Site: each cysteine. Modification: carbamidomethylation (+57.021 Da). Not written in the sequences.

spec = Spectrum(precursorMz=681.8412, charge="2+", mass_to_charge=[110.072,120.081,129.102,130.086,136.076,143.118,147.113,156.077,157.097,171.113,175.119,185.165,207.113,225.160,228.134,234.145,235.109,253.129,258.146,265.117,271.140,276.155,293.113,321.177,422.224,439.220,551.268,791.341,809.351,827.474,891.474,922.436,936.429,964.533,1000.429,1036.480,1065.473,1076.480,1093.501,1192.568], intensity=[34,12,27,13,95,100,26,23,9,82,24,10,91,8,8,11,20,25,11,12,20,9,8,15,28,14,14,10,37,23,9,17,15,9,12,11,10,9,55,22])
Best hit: AVVGNLEEETSSK
Chance of being right: 99%
Competing matches: none
Bonds covered: 10 of 12 | Source protein: SWI/SNF-related matrix-associated actin-dependent regulator of chromatin subfamily E member 1 isoform X1 (LOC118271116, A0A9R0EWJ1) | Location: 224-236 | Species: Spodoptera frugiperda | Observed mass: 1361.668 Da | Stretches of unproven order: A1-V2
Matched peaks:
143.118,a2
171.113,b2
1093.501,y10
809.351,y7
422.224,y4
129.102,y1-H2O
147.113,y1
1192.568,y11
271.140,int VGN
922.436,y8
321.177,y3
551.268,y5
130.086,y1-NH3
234.145,y2
1036.480,y9
791.341,y7-H2O
157.097,int VG
1076.480,y10-NH3
228.134,int NL

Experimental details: Species listed for the study: Spodoptera frugiperda and Trichoplusia ni. Conditions of this sample: strain: Sf21; material: cells; extract: tryptic peptides, high pH reversed-phase prefractionated; method: MaxQuant Andromeda peak list, HCD FTMS. The protease used was trypsin. Multiply charged fragments may be listed at their singly charged m/z, since the data were charge-deconvoluted.